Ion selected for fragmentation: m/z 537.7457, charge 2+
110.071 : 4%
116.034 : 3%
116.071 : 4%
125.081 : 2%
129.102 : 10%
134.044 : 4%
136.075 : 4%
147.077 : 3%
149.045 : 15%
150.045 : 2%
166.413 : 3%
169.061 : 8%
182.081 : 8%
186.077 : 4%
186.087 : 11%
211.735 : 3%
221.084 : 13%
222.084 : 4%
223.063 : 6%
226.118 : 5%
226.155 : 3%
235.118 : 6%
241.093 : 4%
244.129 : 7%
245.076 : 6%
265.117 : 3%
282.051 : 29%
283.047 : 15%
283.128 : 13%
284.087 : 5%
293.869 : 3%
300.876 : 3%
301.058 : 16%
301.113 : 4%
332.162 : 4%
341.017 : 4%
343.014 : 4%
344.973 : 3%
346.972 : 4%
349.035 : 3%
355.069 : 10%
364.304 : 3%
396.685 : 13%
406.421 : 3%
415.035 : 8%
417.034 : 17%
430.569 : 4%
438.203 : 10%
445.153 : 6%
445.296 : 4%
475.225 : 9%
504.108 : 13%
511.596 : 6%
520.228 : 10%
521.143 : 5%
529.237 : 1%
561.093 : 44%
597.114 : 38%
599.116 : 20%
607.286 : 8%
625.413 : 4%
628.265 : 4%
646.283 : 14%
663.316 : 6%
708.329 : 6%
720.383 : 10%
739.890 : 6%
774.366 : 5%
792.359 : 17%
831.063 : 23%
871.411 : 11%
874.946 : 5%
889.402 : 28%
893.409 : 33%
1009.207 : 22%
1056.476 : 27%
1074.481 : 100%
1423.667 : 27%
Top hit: GQDKPHETY
Reliability: very strong
Elemental formula: C46H67N13O17
Explained intensity: 36%
Bond coverage: 6 of 8
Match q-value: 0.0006
From protein: General transcription factor 3C polypeptide 1 (GTF3C1, Q12789)
Residues whose order the peaks leave open: G1-Q2, P5-H6
Ion assignments:
182.081: y1
283.128: y2
646.283: y5
774.366: y6
889.402: y7
186.087: b2
301.113: b3
663.316: b6
332.162: b6^2+
792.359: b7
396.685: b7^2+
893.409: b8
265.117: y2-18
628.265: y5-18
169.061: b2-17
284.087: b3-17
438.203: b8-18^2+
529.237: p-17^2+
1074.481: p
110.071: immonium H
136.075: immonium Y

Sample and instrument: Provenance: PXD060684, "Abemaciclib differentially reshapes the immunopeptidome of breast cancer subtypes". Sample: Homo sapiens. Conditions of this sample: strain: CAMA-1; material: cell line; health: breast adenocarcinoma (HR+); treatment: abemaciclib. Protease treatment was omitted before the peptides were measured. MS used: LTQ FT.